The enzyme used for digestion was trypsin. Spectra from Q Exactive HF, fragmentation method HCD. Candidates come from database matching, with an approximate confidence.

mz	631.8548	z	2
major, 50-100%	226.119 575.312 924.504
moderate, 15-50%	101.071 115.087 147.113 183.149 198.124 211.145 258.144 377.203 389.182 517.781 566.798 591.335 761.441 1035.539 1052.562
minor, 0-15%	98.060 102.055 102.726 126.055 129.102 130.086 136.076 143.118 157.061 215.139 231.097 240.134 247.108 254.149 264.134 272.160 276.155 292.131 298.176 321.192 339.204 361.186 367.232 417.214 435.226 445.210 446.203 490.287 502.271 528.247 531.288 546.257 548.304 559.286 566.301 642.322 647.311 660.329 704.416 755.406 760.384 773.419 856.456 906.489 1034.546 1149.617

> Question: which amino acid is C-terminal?
Residue: lysine (K).

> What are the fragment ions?
226.119 PQ internal
924.504 y8
575.312 y10^2+
761.441 y7
377.203 y3
566.798 y10-NH3^2+
198.124 PQ-CO internal
591.335 y5
1052.562 y9
147.113 y1
183.149 a2
1035.539 y9-NH3
389.182 PQY internal
101.071 immonium Q
258.144 y2-H2O
211.145 b2
517.781 y9-H2O^2+
129.102 y1-H2O
276.155 y2
1149.617 y10
130.086 y1-NH3
490.287 y4
446.203 PQYG internal
559.286 b5
1034.546 y9-H2O
906.489 y8-H2O
704.416 y6
264.134 QY-CO internal
321.192 b3-H2O
102.055 immonium E
566.301 y10-H2O^2+
339.204 b3
136.076 immonium Y
773.419 b7
435.226 YGIT internal
215.139 IT internal
755.406 b7-H2O
231.097 TE internal
292.131 QY internal
272.160 GIT internal
254.149 GIT-H2O internal
502.271 b4

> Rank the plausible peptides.
IPQYGITLTEK
Est. probability: 99%

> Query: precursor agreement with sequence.
By calculation the m/z is 631.8532, which means an error of +2.6 ppm.